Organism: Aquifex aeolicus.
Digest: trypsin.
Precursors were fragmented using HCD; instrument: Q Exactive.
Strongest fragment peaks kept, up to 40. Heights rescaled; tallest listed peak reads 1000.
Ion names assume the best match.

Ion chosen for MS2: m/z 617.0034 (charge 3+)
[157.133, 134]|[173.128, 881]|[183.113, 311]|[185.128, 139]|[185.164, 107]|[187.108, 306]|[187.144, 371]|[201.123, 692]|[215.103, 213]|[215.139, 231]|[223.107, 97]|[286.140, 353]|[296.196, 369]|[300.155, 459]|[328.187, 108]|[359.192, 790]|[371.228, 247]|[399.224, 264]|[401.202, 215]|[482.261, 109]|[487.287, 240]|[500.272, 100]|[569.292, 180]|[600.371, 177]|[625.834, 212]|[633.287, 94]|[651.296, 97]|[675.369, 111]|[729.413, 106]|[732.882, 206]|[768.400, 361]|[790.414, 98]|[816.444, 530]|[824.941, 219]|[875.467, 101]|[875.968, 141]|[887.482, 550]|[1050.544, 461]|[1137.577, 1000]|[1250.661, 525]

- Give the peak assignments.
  {"1137.577": "y10", "173.128": "a2", "359.192": "y3", "201.123": "b2", "887.482": "y8", "816.444": "y7", "1250.661": "y11", "1050.544": "y9", "300.155": "internal LAD", "187.144": "internal TL-CO", "296.196": "b3-H2O", "768.400": "y14++", "286.140": "internal ADV", "183.113": "b2-H2O", "187.108": "internal DV-CO", "399.224": "internal LADV", "371.228": "internal ELK", "487.287": "y4", "215.139": "internal TL", "824.941": "y15++", "401.202": "internal TLAD", "215.103": "internal DV", "625.834": "y11++", "732.882": "y13++", "569.292": "y10++", "600.371": "y5", "875.968": "y16++ iso1", "185.128": "internal LA", "157.133": "internal LA-CO", "675.369": "y12++", "482.261": "b5-H2O", "328.187": "internal DVL", "729.413": "y6", "875.467": "y16++", "500.272": "b5"}

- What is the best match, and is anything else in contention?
  VTLADVLSYASELKPDK
Confidence: high

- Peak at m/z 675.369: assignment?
  That peak, m/z 675.369, is y12++: the last 12 residues (VLSYASELKPDK), charge 2+.

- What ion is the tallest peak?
  The signal at m/z 1137.577 is annotated y10: the last 10 residues (SYASELKPDK), charge 1+.

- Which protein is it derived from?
  Probable cytosol aminopeptidase (pepA, O67868), residues 344 to 360.

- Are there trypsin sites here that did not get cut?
  It has none.